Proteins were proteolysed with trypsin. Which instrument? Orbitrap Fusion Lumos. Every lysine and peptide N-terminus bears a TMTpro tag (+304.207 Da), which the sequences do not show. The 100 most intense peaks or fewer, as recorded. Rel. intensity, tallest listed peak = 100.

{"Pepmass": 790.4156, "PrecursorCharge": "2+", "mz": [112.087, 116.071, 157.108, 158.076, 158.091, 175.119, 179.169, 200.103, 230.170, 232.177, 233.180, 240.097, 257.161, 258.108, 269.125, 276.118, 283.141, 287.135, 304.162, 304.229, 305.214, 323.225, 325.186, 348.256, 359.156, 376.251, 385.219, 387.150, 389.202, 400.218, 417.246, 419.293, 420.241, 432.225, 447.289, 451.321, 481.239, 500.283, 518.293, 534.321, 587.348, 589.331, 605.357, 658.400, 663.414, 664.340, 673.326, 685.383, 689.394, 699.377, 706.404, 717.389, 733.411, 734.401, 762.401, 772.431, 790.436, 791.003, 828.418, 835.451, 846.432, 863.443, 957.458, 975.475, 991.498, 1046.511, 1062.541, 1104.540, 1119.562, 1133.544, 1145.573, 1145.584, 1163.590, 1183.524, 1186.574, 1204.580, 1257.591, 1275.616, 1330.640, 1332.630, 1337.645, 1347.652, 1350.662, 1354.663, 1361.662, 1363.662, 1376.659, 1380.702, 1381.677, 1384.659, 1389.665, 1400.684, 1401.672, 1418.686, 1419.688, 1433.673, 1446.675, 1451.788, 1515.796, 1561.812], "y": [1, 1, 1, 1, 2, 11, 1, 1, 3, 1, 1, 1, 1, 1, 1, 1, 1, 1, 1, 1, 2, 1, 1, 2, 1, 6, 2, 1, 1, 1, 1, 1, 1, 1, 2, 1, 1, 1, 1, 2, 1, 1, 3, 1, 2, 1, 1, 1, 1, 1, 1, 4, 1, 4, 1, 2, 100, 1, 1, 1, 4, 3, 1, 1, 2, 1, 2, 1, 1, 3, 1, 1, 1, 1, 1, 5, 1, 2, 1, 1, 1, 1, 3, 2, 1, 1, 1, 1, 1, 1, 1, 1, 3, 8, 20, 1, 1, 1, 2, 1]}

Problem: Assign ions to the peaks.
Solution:
R-NH3 immonium: 112.087
y1-H2O: 157.108
y1-NH3: 158.091
y1: 175.119
QA internal: 200.103
EQ-H2O internal: 240.097
EQ internal: 258.108
y2-NH3: 287.135
y2: 304.162
whole tag: 305.214
a1: 348.256
ASAE internal: 359.156
b1: 376.251
EEQ internal: 387.150
y3-NH3: 400.218
y3: 417.246
a2: 419.293
b2: 447.289
y4-H2O: 500.283
y4: 518.293
b3: 534.321
b4-H2O: 587.348
y5: 589.331
b4: 605.357
y6-H2O: 699.377
a5: 706.404
y6: 717.389
b5: 734.401
y7-H2O: 828.418
a6: 835.451
y7: 846.432
b6: 863.443
y8-H2O: 957.458
y8: 975.475
b7: 991.498
y9: 1046.511
b8: 1062.541
y10: 1133.544
b9-H2O: 1145.573
b9: 1163.590
y11-H2O: 1186.574
y11: 1204.580

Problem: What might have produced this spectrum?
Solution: AASAEEQATIER
Conf.: 0.99

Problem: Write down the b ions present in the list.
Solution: b1, b2, b3, b4, b5, b6, b7, b8 and b9.

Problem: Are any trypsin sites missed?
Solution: There are none.

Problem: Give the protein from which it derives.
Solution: Small ribosomal subunit protein uS7m (Mrps7, Q80X85), residues 128 to 139.